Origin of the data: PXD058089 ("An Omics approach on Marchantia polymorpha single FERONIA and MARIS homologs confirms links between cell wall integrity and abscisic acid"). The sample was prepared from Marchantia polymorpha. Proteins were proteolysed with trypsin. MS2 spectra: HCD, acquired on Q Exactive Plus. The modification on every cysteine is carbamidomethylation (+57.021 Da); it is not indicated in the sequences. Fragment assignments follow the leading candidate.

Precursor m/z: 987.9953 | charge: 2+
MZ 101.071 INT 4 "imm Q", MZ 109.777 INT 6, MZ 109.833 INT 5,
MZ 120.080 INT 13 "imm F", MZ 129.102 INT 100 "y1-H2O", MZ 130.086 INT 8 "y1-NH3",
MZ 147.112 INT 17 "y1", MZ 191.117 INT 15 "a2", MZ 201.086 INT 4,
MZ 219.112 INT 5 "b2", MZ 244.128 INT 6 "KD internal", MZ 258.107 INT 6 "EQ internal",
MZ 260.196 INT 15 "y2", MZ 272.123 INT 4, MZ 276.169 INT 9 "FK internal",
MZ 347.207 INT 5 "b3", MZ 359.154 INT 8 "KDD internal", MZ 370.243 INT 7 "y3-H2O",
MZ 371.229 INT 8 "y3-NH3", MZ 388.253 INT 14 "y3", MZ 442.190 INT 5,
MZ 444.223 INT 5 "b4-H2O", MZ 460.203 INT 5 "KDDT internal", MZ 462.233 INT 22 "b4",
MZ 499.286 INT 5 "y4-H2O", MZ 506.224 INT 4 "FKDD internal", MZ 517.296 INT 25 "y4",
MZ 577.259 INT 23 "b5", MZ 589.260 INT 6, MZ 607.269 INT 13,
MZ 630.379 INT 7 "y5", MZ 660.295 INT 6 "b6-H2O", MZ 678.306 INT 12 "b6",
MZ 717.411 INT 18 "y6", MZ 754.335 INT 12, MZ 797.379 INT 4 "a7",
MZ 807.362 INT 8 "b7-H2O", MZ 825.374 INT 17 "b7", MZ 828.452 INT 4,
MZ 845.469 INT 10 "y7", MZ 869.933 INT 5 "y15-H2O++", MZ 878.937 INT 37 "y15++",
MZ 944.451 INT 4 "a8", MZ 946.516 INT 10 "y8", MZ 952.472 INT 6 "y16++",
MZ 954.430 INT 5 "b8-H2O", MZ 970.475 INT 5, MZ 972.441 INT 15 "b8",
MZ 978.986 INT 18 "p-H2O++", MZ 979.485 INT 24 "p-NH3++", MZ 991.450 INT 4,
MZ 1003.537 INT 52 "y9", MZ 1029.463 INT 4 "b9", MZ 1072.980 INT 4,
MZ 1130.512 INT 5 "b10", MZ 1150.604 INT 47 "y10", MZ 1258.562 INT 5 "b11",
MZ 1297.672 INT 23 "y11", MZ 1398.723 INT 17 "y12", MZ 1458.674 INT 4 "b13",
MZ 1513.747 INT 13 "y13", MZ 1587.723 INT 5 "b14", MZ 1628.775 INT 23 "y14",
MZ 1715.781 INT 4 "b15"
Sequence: AFKDDTFFGTQSIEQIK
P(correct): 99%
Modified residues: none
Formula: C90H135N21O29
Calculated monoisotopic mass: 1973.9735 Da
Share of listed intensity explained: 91%
Bond coverage: 16 of 16
Protein's organism: Marchantia polymorpha
Observed mass: 1973.976 Da